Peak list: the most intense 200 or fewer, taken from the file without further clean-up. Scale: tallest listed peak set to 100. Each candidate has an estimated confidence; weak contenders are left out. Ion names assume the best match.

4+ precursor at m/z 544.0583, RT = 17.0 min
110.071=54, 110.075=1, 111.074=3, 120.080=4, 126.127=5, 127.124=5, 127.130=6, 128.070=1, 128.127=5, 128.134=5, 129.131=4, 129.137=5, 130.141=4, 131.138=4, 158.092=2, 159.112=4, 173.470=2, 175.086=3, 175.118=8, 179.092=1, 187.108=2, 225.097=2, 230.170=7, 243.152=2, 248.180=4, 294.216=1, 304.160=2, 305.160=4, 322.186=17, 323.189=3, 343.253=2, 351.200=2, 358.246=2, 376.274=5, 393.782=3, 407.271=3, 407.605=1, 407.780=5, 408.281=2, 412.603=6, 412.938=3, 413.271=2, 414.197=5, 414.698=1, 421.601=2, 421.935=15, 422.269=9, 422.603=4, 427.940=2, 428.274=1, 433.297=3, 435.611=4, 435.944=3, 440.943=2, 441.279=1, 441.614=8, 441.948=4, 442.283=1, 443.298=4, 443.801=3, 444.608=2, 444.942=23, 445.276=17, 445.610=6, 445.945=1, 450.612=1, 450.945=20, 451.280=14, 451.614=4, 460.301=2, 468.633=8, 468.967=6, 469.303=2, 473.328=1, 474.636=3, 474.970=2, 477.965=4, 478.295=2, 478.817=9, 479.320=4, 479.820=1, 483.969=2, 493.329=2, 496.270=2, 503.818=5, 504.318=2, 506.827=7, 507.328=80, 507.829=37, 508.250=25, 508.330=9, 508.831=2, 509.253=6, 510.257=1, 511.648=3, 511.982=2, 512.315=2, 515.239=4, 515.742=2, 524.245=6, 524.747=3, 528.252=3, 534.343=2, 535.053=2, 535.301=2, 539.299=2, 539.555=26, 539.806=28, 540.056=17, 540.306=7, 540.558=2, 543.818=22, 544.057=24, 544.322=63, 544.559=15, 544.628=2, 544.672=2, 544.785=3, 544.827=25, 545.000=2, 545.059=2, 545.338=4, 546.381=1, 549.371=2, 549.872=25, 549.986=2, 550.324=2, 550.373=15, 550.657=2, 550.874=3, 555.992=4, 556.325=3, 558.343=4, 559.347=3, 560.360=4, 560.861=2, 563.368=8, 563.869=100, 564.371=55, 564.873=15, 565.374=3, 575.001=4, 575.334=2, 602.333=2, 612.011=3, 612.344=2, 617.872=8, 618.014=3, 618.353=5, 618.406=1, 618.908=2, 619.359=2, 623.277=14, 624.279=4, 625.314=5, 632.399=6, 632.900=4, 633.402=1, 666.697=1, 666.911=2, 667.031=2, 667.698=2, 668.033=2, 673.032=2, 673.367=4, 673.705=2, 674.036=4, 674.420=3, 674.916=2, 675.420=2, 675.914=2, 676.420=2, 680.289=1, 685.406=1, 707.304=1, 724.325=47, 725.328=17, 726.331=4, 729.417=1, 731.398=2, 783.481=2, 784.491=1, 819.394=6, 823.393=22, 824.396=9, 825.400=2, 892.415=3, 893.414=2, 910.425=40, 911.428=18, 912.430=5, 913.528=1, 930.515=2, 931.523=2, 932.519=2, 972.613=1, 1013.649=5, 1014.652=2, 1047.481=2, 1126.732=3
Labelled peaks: imm. H = 110.071 | imm. H iso1 = 111.074 | imm. F = 120.080 | reporter = 126.127 | reporter = 127.124 | reporter = 127.130 | reporter = 128.127 | reporter = 128.134 | reporter = 129.131 | reporter = 129.137 | reporter = 130.141 | reporter = 131.138 | y1-NH3 = 158.092 | internal-SV-CO = 159.112 | y1 = 175.118 | internal-SV = 187.108 | internal-HS = 225.097 | cleaved tag = 230.170 | b1²⁺ = 294.216 | y2-NH3 = 305.160 | y2 = 322.186 | y2 iso1 = 323.189 | b2²⁺ = 358.246 | b3²⁺ = 407.780 | b3²⁺ iso1 = 408.281 | b8³⁺ = 421.935 | b8³⁺ iso1 = 422.269 | b8³⁺ iso2 = 422.603 | b4²⁺ = 443.298 | b4²⁺ iso1 = 443.801 | b9³⁺ = 450.945 | b9³⁺ iso1 = 451.280 | b9³⁺ iso2 = 451.614 | b5²⁺ = 478.817 | b5²⁺ iso1 = 479.320 | b5²⁺ iso2 = 479.820 | b10³⁺ = 483.969 | b6²⁺ = 507.328 | b6²⁺ iso1 = 507.829 | y4 = 508.250 | b6²⁺ iso2 = 508.330 | b6²⁺ iso3 = 508.831 | y4 iso1 = 509.253 | y4 iso2 = 510.257 | y9-H2O²⁺ = 515.239 | y9-H2O²⁺ iso1 = 515.742 | y9²⁺ = 524.245 | y9²⁺ iso1 = 524.747 | p-H2O⁴⁺ = 539.555 | p-NH3⁴⁺ = 539.806 | p-NH3⁴⁺ iso1 = 540.056 | p-NH3⁴⁺ iso2 = 540.306 | p-NH3⁴⁺ iso3 = 540.558 | p⁴⁺ = 544.057 | b12³⁺ = 555.992 | b12³⁺ iso1 = 556.325 | b7²⁺ = 563.869 | b7²⁺ iso1 = 564.371 | b7²⁺ iso2 = 564.873 | b7²⁺ iso3 = 565.374 | b13³⁺ = 575.001 | b13³⁺ iso1 = 575.334 | b14³⁺ = 618.014 | b14³⁺ iso1 = 618.353 | y5 = 623.277 | y5 iso1 = 624.279 | b8²⁺ = 632.399 | b8²⁺ iso1 = 632.900 | b8²⁺ iso2 = 633.402 | b9-H2O²⁺ = 666.911 | b15³⁺ = 667.031 | b9²⁺ = 675.914 | b9²⁺ iso1 = 676.420 | y6-NH3 = 707.304 | y6 = 724.325 | y6 iso1 = 725.328 | y6 iso2 = 726.331 | y7 = 823.393 | y7 iso1 = 824.396 | y7 iso2 = 825.400 | y8-H2O = 892.415 | y8-H2O iso1 = 893.414 | y8 = 910.425 | y8 iso1 = 911.428 | y8 iso2 = 912.430 | b6 = 1013.649 | b6 iso1 = 1014.652 | y9 = 1047.481 | b7 = 1126.732
Peptide: [TMT6plex]-K[TMT6plex]QVAAGLHSVTDGEFR
Conf.: 0.99
Mass error: -0.7 ppm; Explained intensity: 66%; From protein: Cobalamin-independent methionine synthase MetE C-terminal/archaeal domain-containing protein (CTHT_0019270, G0S313); Taxon: Chaetomium thermophilum; Neutral mass: 2172.204 Da; Order not shown by the fragments: none

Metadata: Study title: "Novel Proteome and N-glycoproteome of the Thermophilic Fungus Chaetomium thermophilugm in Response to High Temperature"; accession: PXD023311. Organism: Thermochaetoides thermophila. Sample conditions: strain: CGMCC 3.17990; material: mycelium; medium: CCM medium; time: 3 days growth; temperature: 30, 50 and 55 °C mixed in one TMT set; fraction: 11. The protease here was trypsin. Fragmentation: HCD; instrument: Q Exactive Plus.